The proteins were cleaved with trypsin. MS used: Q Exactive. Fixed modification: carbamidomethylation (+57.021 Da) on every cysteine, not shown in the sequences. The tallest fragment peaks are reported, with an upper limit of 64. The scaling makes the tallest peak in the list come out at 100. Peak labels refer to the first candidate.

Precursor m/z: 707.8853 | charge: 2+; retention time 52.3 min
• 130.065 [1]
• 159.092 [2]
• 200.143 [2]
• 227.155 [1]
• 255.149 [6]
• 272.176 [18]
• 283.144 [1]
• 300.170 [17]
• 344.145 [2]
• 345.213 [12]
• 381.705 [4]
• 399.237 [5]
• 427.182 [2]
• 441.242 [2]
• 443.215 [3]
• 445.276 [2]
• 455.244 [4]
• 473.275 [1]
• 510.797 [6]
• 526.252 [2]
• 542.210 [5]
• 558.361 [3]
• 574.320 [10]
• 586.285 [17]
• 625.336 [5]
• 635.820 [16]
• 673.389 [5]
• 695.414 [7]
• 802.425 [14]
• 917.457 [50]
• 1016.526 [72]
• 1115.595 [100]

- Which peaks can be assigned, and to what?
  159.092 imm W, 272.176 a2, 300.170 b2, 344.145 int VDE, 345.213 y3, 399.237 b3, 443.215 int VVDE, 473.275 y4, 574.320 y5, 673.389 y6, 802.425 y7, 917.457 y8, 1016.526 y9, 1115.595 y10

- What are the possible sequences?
  WLVVDEVTQPTK (0.99)

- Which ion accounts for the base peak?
  m/z 1115.595 is due to y10, that is, the last 10 residues (VVDEVTQPTK), charge 1+.

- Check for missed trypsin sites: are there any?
  None.

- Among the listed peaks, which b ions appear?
  b2 and b3.